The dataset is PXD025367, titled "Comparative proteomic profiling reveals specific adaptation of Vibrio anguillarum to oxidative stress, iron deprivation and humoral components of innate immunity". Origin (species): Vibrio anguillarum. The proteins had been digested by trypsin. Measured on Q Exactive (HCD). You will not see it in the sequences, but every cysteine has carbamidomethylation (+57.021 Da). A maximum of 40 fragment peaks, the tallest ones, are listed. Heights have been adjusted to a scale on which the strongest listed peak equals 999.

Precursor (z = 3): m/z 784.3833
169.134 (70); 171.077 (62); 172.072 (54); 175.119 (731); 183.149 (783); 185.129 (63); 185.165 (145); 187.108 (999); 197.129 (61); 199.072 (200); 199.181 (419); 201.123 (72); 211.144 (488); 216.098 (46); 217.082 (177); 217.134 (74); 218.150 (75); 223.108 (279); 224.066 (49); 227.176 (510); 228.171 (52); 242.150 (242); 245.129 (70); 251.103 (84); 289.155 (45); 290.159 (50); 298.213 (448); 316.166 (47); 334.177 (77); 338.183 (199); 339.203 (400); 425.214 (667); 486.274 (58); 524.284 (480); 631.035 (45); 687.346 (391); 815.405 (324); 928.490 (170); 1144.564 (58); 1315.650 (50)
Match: SVFPIQSYNGNSELQYVSYR
How sure: confident
Modified residues: none
Molecular formula: C106H155N27O34
Theoretical neutral mass: 2350.1230 Da
Precursor mass error: +2.2 ppm
Matched intensity: 76%
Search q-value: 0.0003
From protein: DNA-directed RNA polymerase subunit beta (rpoB, A0A1Q1L9C9)
Position in protein: 55-74
Order not shown by the fragments: S1-V2, P4-N11, S12-E13
Annotated peaks:
187.11 → b2
183.15 → internal PI-28
175.12 → y1
425.21 → y3
211.14 → internal PI
524.28 → y4
339.20 → internal PIQ
687.35 → y5
815.41 → y6
223.11 → internal SY-28
242.15 → internal IQ
199.07 → internal SE-18
338.18 → y2
217.08 → internal SE
928.49 → y7
251.10 → internal SY
334.18 → b3
217.13 → internal FP-28
245.13 → internal FP
486.27 → internal FPIQ
1144.56 → y9
172.07 → internal NG
316.17 → b3-18
216.10 → internal QS